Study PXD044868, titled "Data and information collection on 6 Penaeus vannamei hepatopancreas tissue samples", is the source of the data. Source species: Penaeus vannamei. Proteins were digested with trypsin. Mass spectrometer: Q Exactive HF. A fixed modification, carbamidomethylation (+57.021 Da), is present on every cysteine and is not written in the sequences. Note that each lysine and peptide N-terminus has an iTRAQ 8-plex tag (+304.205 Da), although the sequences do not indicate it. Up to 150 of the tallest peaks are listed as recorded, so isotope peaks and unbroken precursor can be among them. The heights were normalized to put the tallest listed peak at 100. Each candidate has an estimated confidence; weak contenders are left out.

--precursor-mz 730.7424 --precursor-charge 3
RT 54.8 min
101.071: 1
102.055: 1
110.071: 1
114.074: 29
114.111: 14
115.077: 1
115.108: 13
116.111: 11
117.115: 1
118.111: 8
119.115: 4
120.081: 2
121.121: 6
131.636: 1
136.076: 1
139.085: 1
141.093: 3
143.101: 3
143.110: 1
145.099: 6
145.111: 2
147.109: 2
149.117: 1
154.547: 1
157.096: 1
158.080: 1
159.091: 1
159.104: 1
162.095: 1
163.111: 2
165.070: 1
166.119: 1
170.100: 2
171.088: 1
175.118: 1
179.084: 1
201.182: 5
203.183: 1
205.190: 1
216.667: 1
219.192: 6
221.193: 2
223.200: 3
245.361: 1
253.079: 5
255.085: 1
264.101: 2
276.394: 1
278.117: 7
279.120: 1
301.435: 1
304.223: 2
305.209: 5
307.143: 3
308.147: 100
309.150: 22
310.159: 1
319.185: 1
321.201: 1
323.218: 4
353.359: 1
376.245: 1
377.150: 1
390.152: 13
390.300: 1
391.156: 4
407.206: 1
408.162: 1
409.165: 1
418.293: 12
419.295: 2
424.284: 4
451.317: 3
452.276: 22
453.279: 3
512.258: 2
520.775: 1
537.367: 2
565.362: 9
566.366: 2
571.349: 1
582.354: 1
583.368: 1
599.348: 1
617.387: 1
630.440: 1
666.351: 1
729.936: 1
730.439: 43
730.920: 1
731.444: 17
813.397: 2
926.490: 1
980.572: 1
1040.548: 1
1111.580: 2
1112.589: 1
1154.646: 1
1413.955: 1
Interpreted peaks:
451.317	y1 +K
582.354	y2 +M
980.572	y6
666.351	b3 +DM(ox)V
813.397	b4 +F
926.490	b5 +I
1040.548	b7 +GG
1111.580	b8 +A
114.111	reporter
115.108	reporter
116.111	reporter
117.115	reporter
118.111	reporter
119.115	reporter
121.121	reporter
1112.589	b8 13C
Proposed sequence: DM(ox)VFIGGAVLADVMK
Confidence: very likely, 90%
Mods: oxidation on M2
Formula: C84[13C]14H164N22[15N]2O27S2
Calculated monoisotopic mass: 2189.2050 Da
Mass error: +0.2 ppm
Explained intensity: 15%
Bonds covered: 8 of 14
Protein match: Actin-related protein 2 (C7M84_010623, A0A423T3P0)
Measured neutral mass: 2189.205 Da
Stretches of unproven order: D1-V3, L10-V13